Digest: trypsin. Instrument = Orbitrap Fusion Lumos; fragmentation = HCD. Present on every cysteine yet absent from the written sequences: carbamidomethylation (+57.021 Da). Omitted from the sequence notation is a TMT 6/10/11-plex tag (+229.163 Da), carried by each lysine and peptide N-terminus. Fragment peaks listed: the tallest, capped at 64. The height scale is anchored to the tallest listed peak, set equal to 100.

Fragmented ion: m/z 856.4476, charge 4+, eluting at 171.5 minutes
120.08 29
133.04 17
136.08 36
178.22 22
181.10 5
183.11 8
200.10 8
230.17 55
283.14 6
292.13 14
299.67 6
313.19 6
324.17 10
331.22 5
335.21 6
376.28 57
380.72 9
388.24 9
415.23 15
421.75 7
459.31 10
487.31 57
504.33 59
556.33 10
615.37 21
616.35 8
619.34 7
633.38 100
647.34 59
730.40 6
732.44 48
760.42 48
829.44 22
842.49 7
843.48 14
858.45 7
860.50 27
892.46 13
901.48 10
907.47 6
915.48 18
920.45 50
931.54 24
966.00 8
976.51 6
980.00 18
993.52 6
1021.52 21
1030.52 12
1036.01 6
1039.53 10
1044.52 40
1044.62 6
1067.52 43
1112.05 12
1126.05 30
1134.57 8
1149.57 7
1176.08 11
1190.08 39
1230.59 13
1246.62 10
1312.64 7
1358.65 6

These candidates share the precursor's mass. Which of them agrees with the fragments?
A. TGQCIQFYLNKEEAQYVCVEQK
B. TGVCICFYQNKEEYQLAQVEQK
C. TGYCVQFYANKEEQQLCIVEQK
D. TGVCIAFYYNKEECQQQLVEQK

The peptide is TGVCICFYQNKEEYQLAQVEQK (B). b and y ions that find a matching peak: 7 for A, 22 for B, 6 for C and 10 for D.

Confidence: secure
Fragment annotation: 376.28 [y1], 504.33 [y2], 633.38 [y3], 732.44 [y4], 860.50 [y5], 931.54 [y6], 1044.62 [y7], 331.22 [b1], 388.24 [b2], 487.31 [b3], 647.34 [b4], 760.42 [b5], 920.45 [b6], 1067.52 [b7], 1230.59 [b8], 1358.65 [b9], 915.48 [b11++], 980.00 [b12++], 1044.52 [b13++], 1126.05 [b14++], 1190.08 [b15++], 1246.62 [b16++], 615.37 [y3-H2O], 616.35 [y3-NH3], 842.49 [y5-H2O], 843.48 [y5-NH3], 421.75 [y5-H2O++], 1036.01 [b13-NH3++], 459.31 [a3], 619.34 [a4], 892.46 [a6], 1039.53 [a7], 200.10 [internal AQ], 292.13 [internal YQ], 313.19 [internal QLA], 730.40 [internal NKEE], 120.08 [Imm-F], 133.04 [Imm-C(cam)], 136.08 [Imm-Y], 230.17 [cleaved tag]